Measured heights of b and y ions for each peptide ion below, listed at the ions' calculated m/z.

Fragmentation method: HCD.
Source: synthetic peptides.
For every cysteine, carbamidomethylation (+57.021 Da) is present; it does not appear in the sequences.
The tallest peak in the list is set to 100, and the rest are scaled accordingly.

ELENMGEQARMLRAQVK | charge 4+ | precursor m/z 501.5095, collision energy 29
147.113	7	y(1)
243.134	7	b(2)
246.181	1	y(2)
358.218	2	y(9)+++
400.905	6	y(10)+++
443.919	7	y(11)+++
462.926	100	y(12)+++
506.606	53	y(13)+++
536.824	2	y(9)++
544.620	48	y(14)+++
587.635	30	y(15)+++
600.853	7	y(10)++
625.329	4	y(16)+++
665.375	4	y(11)++
693.885	50	y(12)++
759.406	16	y(13)++
816.427	5	y(14)++

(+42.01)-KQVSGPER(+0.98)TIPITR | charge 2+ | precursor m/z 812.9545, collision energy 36
171.113	21	b(1)
175.119	29	y(1)
299.171	44	b(2)
398.240	21	b(3)
486.303	100	y(4)
599.388	8	y(5)
700.435	33	y(6)
857.520	8	y(7)
1083.616	20	y(9)
1140.637	20	y(10)
1227.669	51	y(11)
1326.738	9	y(12)

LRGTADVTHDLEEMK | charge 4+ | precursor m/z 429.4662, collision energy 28
147.113	39	y(1)
278.153	57	y(2)
407.196	9	y(3)
428.262	87	b(4)
451.208	67	y(7)++
499.299	49	b(5)
501.732	100	y(8)++
533.767	27	b(10)++
536.238	9	y(4)
551.266	37	y(9)++
608.779	62	y(10)++
614.326	58	b(6)
644.298	20	y(11)++
649.323	23	y(5)
764.349	49	y(6)
901.408	29	y(7)
1002.456	11	y(8)

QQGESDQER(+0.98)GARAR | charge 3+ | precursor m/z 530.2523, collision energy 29
257.124	4	b(2)
344.204	5	y(6)++
408.725	7	y(7)++
472.755	21	y(8)++
530.268	26	y(9)++
573.784	67	y(10)++
638.305	12	y(11)++
666.816	100	y(12)++
730.845	5	y(13)++

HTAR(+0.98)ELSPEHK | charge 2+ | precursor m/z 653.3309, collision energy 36
147.113	14	y(1)
239.114	100	b(2)
284.172	74	y(2)
310.151	10	b(3)
413.214	3	y(3)
510.267	65	y(4)
580.278	5	b(10)++
596.279	4	b(5)
597.299	28	y(5)
709.363	2	b(6)
710.383	20	y(6)
839.426	51	y(7)
1022.490	10	b(9)
1067.548	4	y(9)
1168.596	3	y(10)

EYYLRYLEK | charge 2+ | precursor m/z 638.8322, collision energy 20
147.113	75	y(1)
276.155	50	y(2)
293.113	31	b(2)
456.177	13	b(3)
492.779	40	y(7)++
565.779	8	b(8)++
574.311	100	y(8)++
708.404	22	y(5)
725.362	9	b(5)
821.488	20	y(6)
984.551	41	y(7)
1001.509	49	b(7)
1130.552	95	b(8)

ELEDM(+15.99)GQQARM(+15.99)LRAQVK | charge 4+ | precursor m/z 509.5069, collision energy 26
147.113	2	y(1)
243.134	5	b(2)
363.550	1	y(9)+++
406.236	4	y(10)+++
448.922	3	y(11)+++
467.930	59	y(12)+++
516.941	31	y(13)+++
555.284	100	y(14)+++
598.298	81	y(15)+++
635.993	4	y(16)+++
701.391	3	y(12)++
774.909	1	y(13)++

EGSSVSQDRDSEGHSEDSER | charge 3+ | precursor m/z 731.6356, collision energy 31
175.119	11	y(1)
187.071	7	b(2)
274.103	5	b(3)
361.135	3	b(4)
391.194	21	y(3)
430.181	19	y(7)++
458.691	24	y(8)++
460.204	1	b(5)
506.221	6	y(4)
523.213	2	y(9)++
566.729	19	y(10)++
635.263	13	y(5)
702.293	19	y(12)++
722.295	61	y(6)
736.306	10	b(14)++
759.806	10	y(13)++
779.822	2	b(15)++
790.321	2	b(8)
823.836	14	y(14)++
844.343	3	b(16)++
859.354	9	y(7)
867.352	100	y(15)++
901.857	7	b(17)++
916.375	10	y(8)
916.886	24	y(16)++
960.402	25	y(17)++
1003.918	17	y(18)++
1009.894	3	b(19)++
1032.428	12	y(19)++
1045.418	2	y(9)
1061.449	7	b(10)
1132.450	2	y(10)
1148.481	3	b(11)
1277.524	5	b(12)
1334.546	6	b(13)

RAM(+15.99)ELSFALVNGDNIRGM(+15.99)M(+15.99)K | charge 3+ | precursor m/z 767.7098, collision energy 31
147.113	7	y(1)
294.148	6	y(2)
309.157	2	b(5)++
352.673	4	b(6)++
375.181	1	b(3)
426.208	8	b(7)++
441.220	20	y(7)++
461.726	54	b(8)++
498.205	6	y(4)
498.734	2	y(8)++
504.223	4	b(4)
518.268	16	b(9)++
527.244	10	y(9)++
567.802	4	b(10)++
584.266	20	y(10)++
617.308	4	b(5)
633.800	13	y(11)++
653.335	5	b(12)++
654.306	8	y(5)
690.342	4	y(12)++
704.340	23	b(6)
725.861	4	y(13)++
767.390	7	y(6)
851.408	33	b(7)
881.433	7	y(7)
899.453	2	y(16)++
902.462	8	b(16)++
922.445	100	b(8)
996.460	8	y(8)
1004.491	5	b(18)++
1035.529	77	b(9)
1053.482	18	y(9)
1134.598	12	b(10)
1167.525	39	y(10)
1266.593	11	y(11)
1420.689	4	b(13)